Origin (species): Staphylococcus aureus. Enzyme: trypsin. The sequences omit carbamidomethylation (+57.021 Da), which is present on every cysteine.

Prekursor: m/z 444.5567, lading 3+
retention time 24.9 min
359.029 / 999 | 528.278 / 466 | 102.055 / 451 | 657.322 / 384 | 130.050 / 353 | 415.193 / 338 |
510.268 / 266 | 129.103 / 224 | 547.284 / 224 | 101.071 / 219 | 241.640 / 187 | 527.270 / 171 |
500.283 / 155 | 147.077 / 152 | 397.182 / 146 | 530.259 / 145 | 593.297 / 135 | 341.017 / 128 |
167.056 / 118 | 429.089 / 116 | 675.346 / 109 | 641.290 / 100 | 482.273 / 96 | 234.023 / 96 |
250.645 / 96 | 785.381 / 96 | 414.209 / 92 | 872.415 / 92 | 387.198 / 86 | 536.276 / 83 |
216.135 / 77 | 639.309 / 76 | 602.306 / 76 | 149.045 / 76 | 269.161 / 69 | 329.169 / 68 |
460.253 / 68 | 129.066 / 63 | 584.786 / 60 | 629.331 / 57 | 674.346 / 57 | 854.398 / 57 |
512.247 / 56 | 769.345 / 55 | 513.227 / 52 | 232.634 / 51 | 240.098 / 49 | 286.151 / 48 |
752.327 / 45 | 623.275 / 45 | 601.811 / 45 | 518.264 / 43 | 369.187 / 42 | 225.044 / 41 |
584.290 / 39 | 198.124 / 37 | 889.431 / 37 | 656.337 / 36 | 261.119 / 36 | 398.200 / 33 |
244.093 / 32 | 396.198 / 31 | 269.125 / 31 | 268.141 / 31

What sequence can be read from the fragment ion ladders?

Precursor at m/z 444.5567 and 3+, hence neutral mass 1330.648 Da.

y series from the C-terminal end, starting value H2O + H+ (19.018):
y1 147.077: +128.059 = Q
y2 261.119: +114.042 = N
y4 460.253: +199.134 = a gap consistent with A + K
y5 547.284: +87.031 = S
y6 675.346: +128.062 = Q
Delta (MH+ - last y): 656.31 = residues not identified by this step

Beginning at a proton (1.007), read the b ions from the N-terminus:
b2 286.151: +285.144 = a gap consistent with E + R, or V + W
b3 415.193: +129.042 = E
b4 528.278: +113.085 = L/I
b5 657.322: +129.044 = E
b6 785.381: +128.059 = Q
b7 872.415: +87.034 = S

These steps get as far as <285.144>ELEQS<199.134>NQ, leaving the gaps open. Read L as L or I.

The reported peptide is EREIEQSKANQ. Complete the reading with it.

Gap 285.144 -> ER (285.144)
Gap 199.134 -> KA (199.132)
Peptide mass: 1330.648 Da (calculated).

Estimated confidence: 99%
Assigned peaks: 101.071 (immonium Q), 102.055 (a1), 129.066 (y1-H2O), 130.050 (y1-NH3), 147.077 (y1), 198.124 (int SK-H2O), 216.135 (int SK), 244.093 (y2-NH3), 261.119 (y2), 268.141 (b2-H2O), 269.125 (b2-NH3), 286.151 (b2), 387.198 (a3), 397.182 (b3-H2O), 415.193 (b3), 460.253 (y4), 500.283 (a4), 510.268 (b4-H2O), 527.270 (b9-H2O^2+), 528.278 (b4), 530.259 (y5-NH3), 536.276 (b9^2+), 547.284 (y5), 584.290 (b10-H2O^2+), 584.786 (b10-NH3^2+), 593.297 (b10^2+), 601.811 (y10^2+), 629.331 (a5), 639.309 (b5-H2O), 657.322 (b5), 675.346 (y6), 785.381 (b6), 854.398 (b7-H2O), 872.415 (b7)